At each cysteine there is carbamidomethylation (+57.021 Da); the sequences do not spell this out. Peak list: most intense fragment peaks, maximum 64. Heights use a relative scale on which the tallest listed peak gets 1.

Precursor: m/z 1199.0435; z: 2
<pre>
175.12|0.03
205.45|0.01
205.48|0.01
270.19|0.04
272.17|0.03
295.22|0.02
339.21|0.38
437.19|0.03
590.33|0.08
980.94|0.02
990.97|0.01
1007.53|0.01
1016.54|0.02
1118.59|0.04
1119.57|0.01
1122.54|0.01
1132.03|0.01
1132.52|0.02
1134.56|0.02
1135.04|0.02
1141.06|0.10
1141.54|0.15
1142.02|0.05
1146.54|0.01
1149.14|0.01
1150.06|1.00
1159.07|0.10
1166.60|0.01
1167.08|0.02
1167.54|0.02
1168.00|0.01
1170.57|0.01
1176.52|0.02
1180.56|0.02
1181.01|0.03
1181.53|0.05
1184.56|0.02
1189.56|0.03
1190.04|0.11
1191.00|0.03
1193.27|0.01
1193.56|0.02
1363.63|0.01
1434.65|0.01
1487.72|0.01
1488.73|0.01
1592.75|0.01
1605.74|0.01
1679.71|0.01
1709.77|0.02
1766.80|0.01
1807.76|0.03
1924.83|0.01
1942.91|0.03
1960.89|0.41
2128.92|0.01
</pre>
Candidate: RLS[Phospho]PPSSSAASSYSFSDLNSTR (confidence 0.90)
Molecular formula: C97H154N29O40P | Share of listed intensity explained: 69% | Cleavages seen: 9 of 21 | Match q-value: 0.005 | Protein match: Emerin (EMD, P50402) | Position in protein: 47-68 | Measured neutral mass: 2396.072 Da | Residues whose order the peaks leave open: R1-L2, S8-A9, Y13-D17, L18-T21
Explained peaks:
- y1, 175.12
- y5, 590.33
- y10, 1189.56
- y12, 1363.63
- y13, 1434.65
- y15, 1592.75
- y17, 1766.80
- y19, 1960.89
- y19^2, 980.94
- b2, 270.19
- b3, 437.19
- b17, 1807.76
- y19-H2O, 1942.91
- b3-H3PO4, 339.21
- b17-H3PO4, 1709.77
- parent-H3PO4^2, 1150.06
- parent-H2O^2, 1190.04

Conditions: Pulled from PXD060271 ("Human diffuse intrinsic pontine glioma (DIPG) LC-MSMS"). Sample organism: Homo sapiens. The digest was prepared with trypsin. Precursors were fragmented using HCD; instrument: Q Exactive HF.